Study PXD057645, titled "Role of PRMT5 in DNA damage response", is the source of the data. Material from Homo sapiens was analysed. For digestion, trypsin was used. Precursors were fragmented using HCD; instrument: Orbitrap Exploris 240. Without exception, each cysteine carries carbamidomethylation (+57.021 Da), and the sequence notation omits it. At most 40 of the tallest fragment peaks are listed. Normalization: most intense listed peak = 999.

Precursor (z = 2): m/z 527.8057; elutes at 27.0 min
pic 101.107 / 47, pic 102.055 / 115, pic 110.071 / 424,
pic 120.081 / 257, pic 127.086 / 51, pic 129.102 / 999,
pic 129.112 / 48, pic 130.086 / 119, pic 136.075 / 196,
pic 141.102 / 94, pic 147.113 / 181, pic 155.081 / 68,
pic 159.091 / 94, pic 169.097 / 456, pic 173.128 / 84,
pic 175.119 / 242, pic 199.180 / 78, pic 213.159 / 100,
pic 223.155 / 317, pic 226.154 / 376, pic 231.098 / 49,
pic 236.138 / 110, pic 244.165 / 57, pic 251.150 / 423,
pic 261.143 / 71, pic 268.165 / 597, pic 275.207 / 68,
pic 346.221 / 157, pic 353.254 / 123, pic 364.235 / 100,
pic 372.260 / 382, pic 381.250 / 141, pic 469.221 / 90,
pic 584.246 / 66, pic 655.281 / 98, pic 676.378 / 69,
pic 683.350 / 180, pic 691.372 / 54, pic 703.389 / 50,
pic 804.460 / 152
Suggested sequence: HLIFGDPKK
Certainty: confident
Mass error: -0.3 ppm; Cleavages seen: 5 of 8; Source protein: Non-structural maintenance of chromosomes element 3 homolog (NSMCE3, Q96MG7); Protein positions: 213-221; Measured neutral mass: 1053.597 Da; Order not shown by the fragments: H1-L2, F4-D6
Identified fragments: [(147.113, "y(1) +K"), (275.207, "y(2) +K"), (372.260, "y(3) +P"), (691.372, "y(6) +FGD"), (804.460, "y(7) +I"), (251.150, "b(2) +HL"), (364.235, "b(3) +I"), (683.350, "b(6) +FGD"), (129.102, "y(1)-H2O"), (130.086, "y(1)-NH3"), (346.221, "b(3)-H2O"), (223.155, "a(2)"), (101.107, "Imm-K"), (110.071, "Imm-H"), (120.081, "Imm-F")]